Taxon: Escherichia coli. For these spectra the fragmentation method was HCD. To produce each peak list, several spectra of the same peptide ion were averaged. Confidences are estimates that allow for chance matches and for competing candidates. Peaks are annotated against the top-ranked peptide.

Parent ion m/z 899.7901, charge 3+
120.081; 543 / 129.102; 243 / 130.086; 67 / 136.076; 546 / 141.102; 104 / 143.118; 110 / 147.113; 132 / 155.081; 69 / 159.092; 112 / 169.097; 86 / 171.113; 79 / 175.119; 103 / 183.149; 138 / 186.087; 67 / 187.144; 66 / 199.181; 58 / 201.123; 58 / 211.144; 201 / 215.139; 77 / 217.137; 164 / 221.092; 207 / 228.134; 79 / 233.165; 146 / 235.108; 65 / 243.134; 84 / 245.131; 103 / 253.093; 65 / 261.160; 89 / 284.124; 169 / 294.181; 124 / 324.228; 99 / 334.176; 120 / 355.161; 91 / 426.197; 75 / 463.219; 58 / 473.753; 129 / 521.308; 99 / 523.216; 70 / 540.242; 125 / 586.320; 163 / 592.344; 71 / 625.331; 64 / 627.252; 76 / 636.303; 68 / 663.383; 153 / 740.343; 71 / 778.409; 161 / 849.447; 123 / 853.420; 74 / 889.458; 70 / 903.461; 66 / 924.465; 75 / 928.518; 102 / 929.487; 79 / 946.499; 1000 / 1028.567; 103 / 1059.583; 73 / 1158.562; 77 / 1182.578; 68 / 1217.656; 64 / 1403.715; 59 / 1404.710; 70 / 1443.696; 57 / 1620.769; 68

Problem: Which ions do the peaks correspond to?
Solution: 120.081 [Imm-F], 129.102 [y1-H2O], 130.086 [y1-NH3], 136.076 [Imm-Y], 141.102 [int. PA-CO], 143.118 [int. GI-CO], 147.113 [y1], 169.097 [int. PA], 171.113 [int. GI], 183.149 [int. IP-CO], 186.087 [int. AN], 187.144 [int. TI-CO], 211.144 [int. IP], 215.139 [int. TI], 221.092 [b2], 228.134 [int. NL], 235.108 [int. SF], 243.134 [int. IE], 253.093 [int. HD], 261.160 [y4++], 284.124 [int. PAD], 294.181 [y2], 334.176 [b3], 355.161 [int. PADA], 426.197 [int. PADAA], 463.219 [b4], 473.753 [y9++], 521.308 [y4], 540.242 [int. PADAAN], 592.344 [y5], 663.383 [y6], 778.409 [y7], 849.447 [y8], 946.499 [y9], 1059.583 [y10], 1217.656 [y12], 1620.769 [b15-H2O]

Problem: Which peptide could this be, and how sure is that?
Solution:
1) YGIESFALIHDSFGTIPADAANLFK | almost certain, 99%

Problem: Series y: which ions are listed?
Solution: y1, y2, y4, y5, y6, y7, y8, y9, y10 and y12.

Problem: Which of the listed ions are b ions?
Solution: b2, b3 and b4.

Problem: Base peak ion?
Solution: The identity of the m/z 946.499 peak is y9: the last 9 residues (PADAANLFK), charge 1+.

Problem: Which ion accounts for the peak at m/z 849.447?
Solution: For m/z 849.447, the assignment is y8: the last 8 residues (ADAANLFK), charge 1+.